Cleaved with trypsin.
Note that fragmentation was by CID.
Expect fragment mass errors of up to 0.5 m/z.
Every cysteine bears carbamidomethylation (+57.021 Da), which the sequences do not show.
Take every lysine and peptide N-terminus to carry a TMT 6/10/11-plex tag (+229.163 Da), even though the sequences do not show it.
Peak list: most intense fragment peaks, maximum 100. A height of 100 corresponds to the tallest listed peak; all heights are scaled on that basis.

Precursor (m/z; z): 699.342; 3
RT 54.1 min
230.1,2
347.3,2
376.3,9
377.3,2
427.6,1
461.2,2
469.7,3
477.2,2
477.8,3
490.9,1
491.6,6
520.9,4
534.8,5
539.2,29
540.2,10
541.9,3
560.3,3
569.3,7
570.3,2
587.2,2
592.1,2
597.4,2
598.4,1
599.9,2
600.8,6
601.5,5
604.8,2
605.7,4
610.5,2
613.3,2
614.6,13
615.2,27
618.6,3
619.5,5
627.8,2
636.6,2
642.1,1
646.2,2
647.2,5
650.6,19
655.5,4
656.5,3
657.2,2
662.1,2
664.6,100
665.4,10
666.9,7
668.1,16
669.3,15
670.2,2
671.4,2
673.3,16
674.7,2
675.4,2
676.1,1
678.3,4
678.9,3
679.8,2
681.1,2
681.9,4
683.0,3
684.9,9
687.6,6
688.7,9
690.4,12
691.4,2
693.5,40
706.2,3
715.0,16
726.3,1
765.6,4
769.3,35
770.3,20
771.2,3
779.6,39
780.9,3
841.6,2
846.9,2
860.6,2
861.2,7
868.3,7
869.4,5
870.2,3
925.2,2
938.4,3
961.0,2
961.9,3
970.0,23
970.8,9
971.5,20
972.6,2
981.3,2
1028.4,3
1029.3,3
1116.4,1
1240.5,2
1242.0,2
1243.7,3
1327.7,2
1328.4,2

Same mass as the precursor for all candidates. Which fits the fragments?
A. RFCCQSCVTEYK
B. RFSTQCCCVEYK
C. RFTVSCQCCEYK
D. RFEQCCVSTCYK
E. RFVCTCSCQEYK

A, which is RFCCQSCVTEYK. Matched b and y ions per candidate: 19 for A, 8 for B, 9 for C, 6 for D and 8 for E.

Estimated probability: 0.99
Fragment assignments: 376.3 is y1 | 377.3 is y1 iso1 | 534.8 is b6++ | 539.2 is y2 | 540.2 is y2 iso1 | 615.2 is b7++ | 664.6 is b8++ | 668.1 is y3 | 693.5 is p-H2O+++ | 715.0 is b9++ | 769.3 is y4 | 770.3 is y4 iso1 | 779.6 is b10++ | 868.3 is y5 | 869.4 is y5 iso1 | 1028.4 is y6